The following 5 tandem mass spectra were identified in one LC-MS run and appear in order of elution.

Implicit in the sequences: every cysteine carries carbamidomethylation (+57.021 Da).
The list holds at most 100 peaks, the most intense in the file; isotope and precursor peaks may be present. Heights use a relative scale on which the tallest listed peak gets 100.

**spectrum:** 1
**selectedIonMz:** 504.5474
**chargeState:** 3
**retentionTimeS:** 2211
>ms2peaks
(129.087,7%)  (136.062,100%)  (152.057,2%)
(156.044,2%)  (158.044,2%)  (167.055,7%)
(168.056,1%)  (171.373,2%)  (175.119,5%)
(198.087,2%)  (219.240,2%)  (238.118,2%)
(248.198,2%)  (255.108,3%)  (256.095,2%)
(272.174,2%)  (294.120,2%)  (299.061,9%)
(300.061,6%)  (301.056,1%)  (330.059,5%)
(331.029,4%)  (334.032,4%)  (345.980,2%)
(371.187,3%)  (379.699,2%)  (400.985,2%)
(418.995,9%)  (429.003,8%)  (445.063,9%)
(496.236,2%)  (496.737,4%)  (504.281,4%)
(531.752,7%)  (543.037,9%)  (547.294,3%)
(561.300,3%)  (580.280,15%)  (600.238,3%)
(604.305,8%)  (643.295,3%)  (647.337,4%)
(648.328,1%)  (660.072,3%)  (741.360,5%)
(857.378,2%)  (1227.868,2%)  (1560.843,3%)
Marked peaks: 175.119 [y_1] | 255.108 [b_4-H3PO4] | 272.174 [y_2] | 371.187 [y_7^2] | 496.236 [y_9^2] | 531.752 [y_10^2] | 580.280 [y_11^2] | 604.305 [y_6] | 643.295 [y_13-H3PO4^2] | 741.360 [y_7]
Likeliest peptide: AGGS(+79.97)PASYHGSTSPR
Confidence: very strong

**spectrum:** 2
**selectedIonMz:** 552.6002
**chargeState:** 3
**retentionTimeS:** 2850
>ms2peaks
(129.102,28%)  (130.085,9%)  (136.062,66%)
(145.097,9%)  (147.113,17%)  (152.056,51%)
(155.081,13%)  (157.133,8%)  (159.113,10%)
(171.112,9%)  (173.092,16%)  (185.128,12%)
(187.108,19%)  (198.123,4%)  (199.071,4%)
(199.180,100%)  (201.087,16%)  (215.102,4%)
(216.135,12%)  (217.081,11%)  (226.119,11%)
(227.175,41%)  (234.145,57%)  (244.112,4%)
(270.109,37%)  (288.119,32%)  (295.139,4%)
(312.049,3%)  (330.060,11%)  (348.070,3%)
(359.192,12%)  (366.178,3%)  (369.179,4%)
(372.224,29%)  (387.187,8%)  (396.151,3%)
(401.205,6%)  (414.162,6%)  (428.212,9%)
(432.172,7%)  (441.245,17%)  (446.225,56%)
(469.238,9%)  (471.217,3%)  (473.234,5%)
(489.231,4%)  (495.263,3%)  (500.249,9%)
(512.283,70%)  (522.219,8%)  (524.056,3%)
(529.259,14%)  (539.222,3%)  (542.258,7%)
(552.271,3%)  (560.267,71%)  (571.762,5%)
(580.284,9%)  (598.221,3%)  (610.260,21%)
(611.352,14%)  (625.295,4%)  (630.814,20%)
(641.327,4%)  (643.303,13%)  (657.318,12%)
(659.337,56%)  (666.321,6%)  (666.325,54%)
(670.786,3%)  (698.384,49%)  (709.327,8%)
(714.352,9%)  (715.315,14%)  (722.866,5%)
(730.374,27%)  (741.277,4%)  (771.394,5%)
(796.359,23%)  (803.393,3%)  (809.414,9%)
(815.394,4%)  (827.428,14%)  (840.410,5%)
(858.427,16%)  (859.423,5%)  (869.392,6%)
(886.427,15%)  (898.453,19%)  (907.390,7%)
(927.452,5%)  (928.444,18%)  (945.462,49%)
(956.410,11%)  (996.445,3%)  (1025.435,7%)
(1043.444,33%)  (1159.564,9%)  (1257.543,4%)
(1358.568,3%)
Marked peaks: 129.102 [y_1-H2O] | 130.085 [y_1-NH3] | 147.113 [y_1] | 199.180 [a_2] | 215.102 [y_4-NH3^2] | 216.135 [y_2-H2O] | 227.175 [b_2] | 234.145 [y_2] | 270.109 [ATD-H2O internal] | 288.119 [ATD internal] | 387.187 [ATDV internal] | 401.205 [LATD internal] | 428.212 [y_4-H2O] | 446.225 [y_4] | 473.234 [y_9-H3PO4^2] | 522.219 [y_9^2] | 529.259 [y_5-H3PO4] | 571.762 [y_10^2] | 580.284 [y_11-H3PO4^2] | 630.814 [y_12-H3PO4^2] | 643.303 [y_6-H3PO4] | 666.325 [y_13-H3PO4^2] | 670.786 [y_12-H2O^2] | 715.315 [y_13^2] | 722.866 [y_14-H3PO4^2] | 741.277 [y_6] | 771.394 [y_7-H3PO4] | 858.427 [y_8-H3PO4] | 859.423 [y_8-H3PO4 iso1] | 869.392 [y_7] | 945.462 [y_9-H3PO4] | 956.410 [y_8] | 1025.435 [y_9-H2O] | 1043.444 [y_9] | 1159.564 [y_11-H3PO4] | 1257.543 [y_11] | 1358.568 [y_12]
Likeliest peptide: ILATDVSSKNT(+79.97)PDSK
Confidence: very strong

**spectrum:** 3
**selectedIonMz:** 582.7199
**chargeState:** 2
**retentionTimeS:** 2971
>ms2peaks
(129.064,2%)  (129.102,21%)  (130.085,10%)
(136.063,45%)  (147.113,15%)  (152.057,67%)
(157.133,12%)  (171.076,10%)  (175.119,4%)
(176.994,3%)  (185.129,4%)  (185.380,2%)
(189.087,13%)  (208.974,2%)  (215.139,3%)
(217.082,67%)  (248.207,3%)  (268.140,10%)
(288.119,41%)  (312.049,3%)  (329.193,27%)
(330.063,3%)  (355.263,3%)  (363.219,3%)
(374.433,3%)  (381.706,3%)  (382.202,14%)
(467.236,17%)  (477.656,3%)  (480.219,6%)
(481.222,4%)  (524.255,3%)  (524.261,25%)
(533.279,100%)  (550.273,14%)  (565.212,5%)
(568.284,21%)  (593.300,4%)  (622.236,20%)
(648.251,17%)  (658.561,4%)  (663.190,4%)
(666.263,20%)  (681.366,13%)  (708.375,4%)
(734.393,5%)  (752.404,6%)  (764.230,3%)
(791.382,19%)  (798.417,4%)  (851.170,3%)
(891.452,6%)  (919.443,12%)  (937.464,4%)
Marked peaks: 175.119 [y_1] | 189.087 [a_2] | 217.082 [b_2] | 288.119 [b_3] | 329.193 [y_3] | 565.212 [y_5-H3PO4] | 663.190 [y_5] | 666.263 [y_6-H3PO4] | 764.230 [y_6]
Likeliest peptide: TDALTS(+79.97)S(+79.97)PGR
Confidence: very strong

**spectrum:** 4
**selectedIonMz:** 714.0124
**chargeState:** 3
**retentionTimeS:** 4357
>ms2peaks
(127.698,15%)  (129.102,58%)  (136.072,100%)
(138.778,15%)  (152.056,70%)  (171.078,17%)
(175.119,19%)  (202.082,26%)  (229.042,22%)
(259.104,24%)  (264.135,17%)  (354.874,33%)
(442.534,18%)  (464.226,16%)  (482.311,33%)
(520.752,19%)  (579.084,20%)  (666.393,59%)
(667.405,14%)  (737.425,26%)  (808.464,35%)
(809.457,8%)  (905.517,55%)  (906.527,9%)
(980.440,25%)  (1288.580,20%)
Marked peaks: 175.119 [y_1] | 202.082 [b_2] | 259.104 [b_3] | 482.311 [y_4] | 520.752 [b_10-H3PO4^2] | 666.393 [y_6] | 737.425 [y_7] | 808.464 [y_8] | 905.517 [y_9] | 906.527 [y_9 iso1]
Likeliest peptide: NSGAWETKS(+79.97)PPPAAPSPLPR
Confidence: strong
Other candidates: NSGAWET(+79.97)KSPPPAAPSPLPR - very weak
Too few site-determining ions to place the modification firmly.

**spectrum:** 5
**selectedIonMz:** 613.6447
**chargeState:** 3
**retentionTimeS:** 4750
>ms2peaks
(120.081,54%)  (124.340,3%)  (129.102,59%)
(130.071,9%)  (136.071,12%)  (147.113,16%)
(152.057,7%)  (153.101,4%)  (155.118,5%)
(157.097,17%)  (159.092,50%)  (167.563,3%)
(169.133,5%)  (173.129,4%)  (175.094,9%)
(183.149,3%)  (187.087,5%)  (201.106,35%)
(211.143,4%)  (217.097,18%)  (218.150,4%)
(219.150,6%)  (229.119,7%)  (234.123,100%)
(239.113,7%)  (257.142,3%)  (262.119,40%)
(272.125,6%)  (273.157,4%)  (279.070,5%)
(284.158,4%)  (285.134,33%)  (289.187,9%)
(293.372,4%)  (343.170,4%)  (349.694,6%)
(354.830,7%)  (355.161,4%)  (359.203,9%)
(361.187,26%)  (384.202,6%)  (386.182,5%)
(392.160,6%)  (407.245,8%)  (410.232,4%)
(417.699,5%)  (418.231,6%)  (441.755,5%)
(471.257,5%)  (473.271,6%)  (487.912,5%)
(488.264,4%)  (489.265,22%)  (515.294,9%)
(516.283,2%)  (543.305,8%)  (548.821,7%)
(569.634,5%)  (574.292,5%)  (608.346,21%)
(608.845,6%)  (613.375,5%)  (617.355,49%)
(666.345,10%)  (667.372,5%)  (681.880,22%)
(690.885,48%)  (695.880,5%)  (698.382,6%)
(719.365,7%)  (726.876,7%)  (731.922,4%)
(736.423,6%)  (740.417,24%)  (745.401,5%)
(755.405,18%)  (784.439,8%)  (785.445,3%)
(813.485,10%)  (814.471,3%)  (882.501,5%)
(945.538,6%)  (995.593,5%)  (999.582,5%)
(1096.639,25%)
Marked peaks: 120.081 [immonium F] | 129.102 [y_1-H2O] | 147.113 [y_1] | 201.106 [y_4-NH3^2] | 218.150 [y_2] | 234.123 [a_2] | 239.113 [HT internal] | 257.142 [FH-CO internal] | 262.119 [b_2] | 272.125 [AEA internal] | 285.134 [FH internal] | 289.187 [y_3] | 361.187 [b_3] | 384.202 [VFH internal] | 386.182 [FHT internal] | 407.245 [y_8^2] | 418.231 [y_4] | 441.755 [y_9-H3PO4^2] | 471.257 [y_5-H2O] | 489.265 [y_5] | 548.821 [y_11-H3PO4^2] | 617.355 [y_6] | 666.345 [y_12^2] | 690.885 [y_13-H3PO4^2] | 740.417 [y_14-H3PO4^2] | 813.485 [y_8] | 882.501 [y_9-H3PO4] | 995.593 [y_10-H3PO4] | 1096.639 [y_11-H3PO4]
Likeliest peptide: NFVFHTLS(+79.97)PVKAEAAK
Confidence: very strong

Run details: Biological source: Homo sapiens. Sample conditions: strain: Nalm-6; material: leukaemia cells isolated from co-culture; health: acute lymphoblastic leukaemia; medium: RPMI 1640 with 10% FBS; extract: phosphopeptides (TiO2 enrichment). Proteolytic enzyme: trypsin. Acquisition instrument: Q Exactive.